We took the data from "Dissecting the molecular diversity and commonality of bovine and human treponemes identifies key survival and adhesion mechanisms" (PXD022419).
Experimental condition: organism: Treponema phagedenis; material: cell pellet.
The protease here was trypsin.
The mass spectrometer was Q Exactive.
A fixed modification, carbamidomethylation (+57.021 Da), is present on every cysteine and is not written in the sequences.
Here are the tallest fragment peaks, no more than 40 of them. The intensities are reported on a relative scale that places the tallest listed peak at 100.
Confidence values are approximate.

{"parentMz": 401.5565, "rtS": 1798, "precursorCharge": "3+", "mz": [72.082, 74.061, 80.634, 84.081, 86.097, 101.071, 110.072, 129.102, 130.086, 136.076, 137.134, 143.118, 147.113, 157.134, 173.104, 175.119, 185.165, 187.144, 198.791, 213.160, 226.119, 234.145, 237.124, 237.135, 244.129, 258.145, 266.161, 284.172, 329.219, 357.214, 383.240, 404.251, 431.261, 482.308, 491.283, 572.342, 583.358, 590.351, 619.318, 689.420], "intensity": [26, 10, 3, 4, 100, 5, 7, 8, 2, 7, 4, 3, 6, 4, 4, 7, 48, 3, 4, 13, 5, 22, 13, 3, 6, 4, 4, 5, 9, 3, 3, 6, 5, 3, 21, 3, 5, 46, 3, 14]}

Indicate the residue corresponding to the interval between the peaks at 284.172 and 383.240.
The peaks are 99.068 apart, matching valine (V) with residue mass 99.068.

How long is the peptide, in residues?
Number of residues: 11.

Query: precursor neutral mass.
The calculation (m/z − 1.00728) × 3 returns 1201.648 Da.

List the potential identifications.
TYGANITVVHK, probability 0.99

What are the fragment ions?
72.082 V immonium | 74.061 y(1)++ | 84.081 K-NH3 immonium | 86.097 L/I immonium | 110.072 H immonium | 129.102 y(1)-H2O | 130.086 y(1)-NH3 | 136.076 Y immonium | 147.113 y(1) | 237.124 a(2) | 237.135 internal VH | 266.161 y(2)-H2O | 284.172 y(2) | 383.240 y(3) | 482.308 y(4) | 583.358 y(5)
Probably co-isolated: IVVSGISK, 2+, precursor 401.76. Ions: 213.160 b(2) | 234.145 y(2) | 404.251 y(4) | 491.283 y(5) | 590.351 y(6) | 689.420 y(7)